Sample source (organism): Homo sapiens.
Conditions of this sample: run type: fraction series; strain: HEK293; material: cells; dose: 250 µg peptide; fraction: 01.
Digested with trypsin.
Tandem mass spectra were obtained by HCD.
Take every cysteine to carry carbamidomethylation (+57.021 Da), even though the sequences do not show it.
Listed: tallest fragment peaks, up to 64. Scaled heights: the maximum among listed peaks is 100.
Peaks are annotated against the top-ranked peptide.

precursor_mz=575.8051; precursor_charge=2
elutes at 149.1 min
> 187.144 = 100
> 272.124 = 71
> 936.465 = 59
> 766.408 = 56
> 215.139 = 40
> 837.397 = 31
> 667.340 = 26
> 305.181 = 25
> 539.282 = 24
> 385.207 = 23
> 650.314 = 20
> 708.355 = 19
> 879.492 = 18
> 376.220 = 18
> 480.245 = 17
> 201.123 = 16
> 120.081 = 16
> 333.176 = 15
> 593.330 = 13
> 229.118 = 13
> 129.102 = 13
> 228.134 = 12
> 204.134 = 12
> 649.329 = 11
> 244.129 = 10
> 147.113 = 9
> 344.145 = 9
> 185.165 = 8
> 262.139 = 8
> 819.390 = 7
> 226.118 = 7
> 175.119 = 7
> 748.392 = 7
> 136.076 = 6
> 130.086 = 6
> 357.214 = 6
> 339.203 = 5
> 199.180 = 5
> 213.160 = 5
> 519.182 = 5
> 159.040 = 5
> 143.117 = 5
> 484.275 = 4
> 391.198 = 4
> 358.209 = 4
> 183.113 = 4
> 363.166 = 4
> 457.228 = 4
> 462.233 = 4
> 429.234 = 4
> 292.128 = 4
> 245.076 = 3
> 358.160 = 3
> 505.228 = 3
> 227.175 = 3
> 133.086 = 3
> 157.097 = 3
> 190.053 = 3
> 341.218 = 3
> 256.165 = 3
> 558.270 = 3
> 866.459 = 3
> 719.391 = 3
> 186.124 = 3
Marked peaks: 147.11 is y(1) +K | 204.13 is y(2) +G | 305.18 is y(3) +T | 376.22 is y(4) +A | 539.28 is y(5) +Y | 667.34 is y(6) +Q | 766.41 is y(7) +V | 879.49 is y(8) +L | 159.04 is b(1) +(carb)-D | 272.12 is b(2) +L | 385.21 is b(3) +L | 484.28 is b(4) +V | 129.10 is y(1)-18 | 130.09 is y(1)-17 | 186.12 is y(2)-18 | 358.21 is y(4)-18 | 649.33 is y(6)-18 | 650.31 is y(6)-17 | 748.39 is y(7)-18 | 244.13 is a(2) | 357.21 is a(3) | 185.17 is LV-28 internal | 199.18 is LL-28 internal | 213.16 is LV internal | 227.18 is LL internal | 228.13 is VQ internal | 292.13 is QY internal | 341.22 is LVQ internal | 363.17 is QYA internal | 391.20 is VQY internal | 462.23 is VQYA internal | 136.08 is immonium Y
Top hit: (carb)-DLLVQYATGK [99%]
Chemical formula: C51H83N13O17; Calculated mass: 1149.6030 Da; Matched intensity: 50%; Species: Homo sapiens; Residues whose order the peaks leave open: none